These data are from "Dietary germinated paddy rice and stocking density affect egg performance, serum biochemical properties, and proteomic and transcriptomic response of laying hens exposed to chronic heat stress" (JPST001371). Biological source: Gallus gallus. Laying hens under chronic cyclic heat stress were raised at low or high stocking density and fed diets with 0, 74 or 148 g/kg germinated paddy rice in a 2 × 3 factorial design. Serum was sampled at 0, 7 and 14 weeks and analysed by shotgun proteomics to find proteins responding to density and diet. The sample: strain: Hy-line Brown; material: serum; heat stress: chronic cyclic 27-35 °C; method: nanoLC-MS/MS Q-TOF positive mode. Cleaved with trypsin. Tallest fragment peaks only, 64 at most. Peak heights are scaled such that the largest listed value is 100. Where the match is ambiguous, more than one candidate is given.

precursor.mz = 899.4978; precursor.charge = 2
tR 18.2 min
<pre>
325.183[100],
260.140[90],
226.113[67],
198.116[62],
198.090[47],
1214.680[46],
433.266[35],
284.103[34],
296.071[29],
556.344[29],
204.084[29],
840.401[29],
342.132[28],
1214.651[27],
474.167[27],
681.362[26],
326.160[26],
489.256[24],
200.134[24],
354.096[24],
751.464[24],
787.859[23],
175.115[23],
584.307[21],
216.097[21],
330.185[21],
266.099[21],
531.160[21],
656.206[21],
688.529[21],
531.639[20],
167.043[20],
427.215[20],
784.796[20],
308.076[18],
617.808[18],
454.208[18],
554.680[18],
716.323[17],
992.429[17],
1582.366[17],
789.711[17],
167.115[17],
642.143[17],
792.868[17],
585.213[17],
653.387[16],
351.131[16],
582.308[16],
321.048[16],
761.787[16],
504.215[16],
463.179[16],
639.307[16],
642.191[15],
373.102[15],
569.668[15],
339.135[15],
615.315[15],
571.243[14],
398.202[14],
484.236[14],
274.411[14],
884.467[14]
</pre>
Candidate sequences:
  KMPQVPTDLLLETGKK (90%)
Elemental formula: C80H140N20O24S | Monoisotopic mass: 1797.0070 Da | Error: -14.4 ppm | Explained intensity: 14% | Bond coverage: 4 of 15 | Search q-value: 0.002 | Source protein: Albumin (ALB, P19121) | Residues: 442-457 | Protein's organism: Gallus gallus | Neutral mass: 1796.981 Da
Peak identities: y4 at 433.266; y11 at 1214.680; b2 at 260.140; b5 at 584.307; b6 at 681.362